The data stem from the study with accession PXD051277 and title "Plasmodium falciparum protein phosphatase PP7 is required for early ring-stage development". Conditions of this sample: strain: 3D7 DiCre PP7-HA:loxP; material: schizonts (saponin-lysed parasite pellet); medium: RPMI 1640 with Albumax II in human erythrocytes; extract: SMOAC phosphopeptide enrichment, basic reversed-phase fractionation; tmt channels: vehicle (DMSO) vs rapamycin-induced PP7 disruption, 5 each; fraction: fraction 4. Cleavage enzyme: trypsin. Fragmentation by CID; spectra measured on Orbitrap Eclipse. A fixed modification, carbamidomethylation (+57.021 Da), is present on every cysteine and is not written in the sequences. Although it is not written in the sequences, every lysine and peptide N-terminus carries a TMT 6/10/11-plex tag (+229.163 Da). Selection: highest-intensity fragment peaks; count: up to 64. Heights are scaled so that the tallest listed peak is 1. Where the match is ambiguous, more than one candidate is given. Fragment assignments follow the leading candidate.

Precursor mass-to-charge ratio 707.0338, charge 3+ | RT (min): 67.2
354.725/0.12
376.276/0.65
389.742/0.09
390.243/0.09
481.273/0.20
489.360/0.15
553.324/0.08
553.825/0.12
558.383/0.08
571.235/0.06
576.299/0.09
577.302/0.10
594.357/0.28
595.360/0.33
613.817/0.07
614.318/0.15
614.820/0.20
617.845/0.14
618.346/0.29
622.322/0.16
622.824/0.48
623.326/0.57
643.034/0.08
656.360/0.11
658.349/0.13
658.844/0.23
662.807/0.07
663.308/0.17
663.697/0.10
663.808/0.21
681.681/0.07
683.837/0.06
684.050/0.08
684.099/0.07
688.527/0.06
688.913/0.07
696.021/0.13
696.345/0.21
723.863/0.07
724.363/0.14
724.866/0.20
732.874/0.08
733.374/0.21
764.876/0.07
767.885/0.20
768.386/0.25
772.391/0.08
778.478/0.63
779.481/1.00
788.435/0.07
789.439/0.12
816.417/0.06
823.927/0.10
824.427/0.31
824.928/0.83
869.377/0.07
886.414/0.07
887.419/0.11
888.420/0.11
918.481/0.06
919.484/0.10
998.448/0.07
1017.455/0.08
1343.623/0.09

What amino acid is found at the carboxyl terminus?
The residue is lysine (K).

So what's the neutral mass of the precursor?
The neutral mass is 2118.080 Da, from (m/z − 1.00728) × 3.

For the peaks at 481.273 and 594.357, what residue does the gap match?
Gap of 113.084 observed, consistent with residue mass 113.084 for leucine or isoleucine (L/I).

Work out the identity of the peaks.
y1 at 376.28; y2 at 489.36; y3 at 656.36; y5 at 886.41; b2 at 481.27; b3 at 594.36; b5 at 778.48; b5++ at 389.74; y3-H3PO4 at 558.38; y5-H3PO4 at 788.44; y9-H3PO4++ at 622.32; b11-NH3++ at 723.86; int. PTQED at 571.24; b5++ 13C at 390.24

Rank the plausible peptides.
NHILAPTQEDDS(ph)IK (confident, 99%)

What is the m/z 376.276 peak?
The peak at m/z 376.276 is assigned to y1, which represents the last residue (K), charge 1+.

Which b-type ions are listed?
b2, b3 and b5.

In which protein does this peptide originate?
Heterochromatin protein 1 (PF3D7_1220900, Q8I5K4), residues 78 to 91.

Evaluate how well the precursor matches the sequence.
Error +1.5 ppm vs. calculated m/z 707.0327.